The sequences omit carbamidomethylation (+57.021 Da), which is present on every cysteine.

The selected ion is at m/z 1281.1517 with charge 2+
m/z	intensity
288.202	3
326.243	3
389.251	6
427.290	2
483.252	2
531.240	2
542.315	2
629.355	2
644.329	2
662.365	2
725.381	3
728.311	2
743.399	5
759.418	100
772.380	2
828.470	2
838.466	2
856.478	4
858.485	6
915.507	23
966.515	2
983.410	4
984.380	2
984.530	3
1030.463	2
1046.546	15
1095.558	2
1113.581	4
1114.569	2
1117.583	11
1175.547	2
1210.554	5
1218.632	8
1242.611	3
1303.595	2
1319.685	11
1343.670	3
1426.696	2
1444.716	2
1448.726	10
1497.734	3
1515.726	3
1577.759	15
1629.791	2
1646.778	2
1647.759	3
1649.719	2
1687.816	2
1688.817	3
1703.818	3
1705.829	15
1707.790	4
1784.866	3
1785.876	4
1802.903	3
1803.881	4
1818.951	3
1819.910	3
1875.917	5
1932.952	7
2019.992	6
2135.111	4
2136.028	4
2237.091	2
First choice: LVLTDSGGLQEETTAMGVPCLTLR [0.99]
PTMs: only the fixed ones
Calculated monoisotopic mass: 2560.2877 Da
Matched intensity: 83%
Protein match: UDP-N-acetylglucosamine 2-epimerase (MXAN_1101, Q1DDB2)
Residues whose order the peaks leave open: L1-L3, C20-L21, L23-R24
Peak assignments: {"y6": 759.418, "y8": 915.507, "y15": 1705.829, "y14": 1577.759, "y9": 1046.546, "y12": 1319.685, "y10": 1117.583, "y13": 1448.726, "y11": 1218.632, "y18": 1932.952, "y3": 389.251, "y19": 2019.992, "y7": 858.485, "b8": 743.399, "y17": 1875.917, "b9": 856.478, "b11": 1113.581, "b18-NH3": 1785.876, "y15-NH3": 1688.817, "b18": 1802.903, "b12": 1242.611, "b10": 984.530, "b3": 326.243, "b18-H2O": 1784.866, "y2": 288.202, "b8-H2O": 725.381, "b15-H2O": 1497.734, "b13": 1343.670, "b17": 1703.818, "b14-H2O": 1426.696, "b5": 542.315, "b4": 427.290, "y15-H2O": 1687.816, "y5": 662.365, "b14": 1444.716, "b16-NH3": 1629.791, "b10-H2O": 966.515, "b6": 629.355, "b11-H2O": 1095.558, "b9-H2O": 838.466, "b16": 1646.778}

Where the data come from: The sample was prepared from Myxococcus xanthus DK 1622. The digest was prepared with trypsin. Instrument: Orbitrap Exploris 480 (fragmentation by HCD).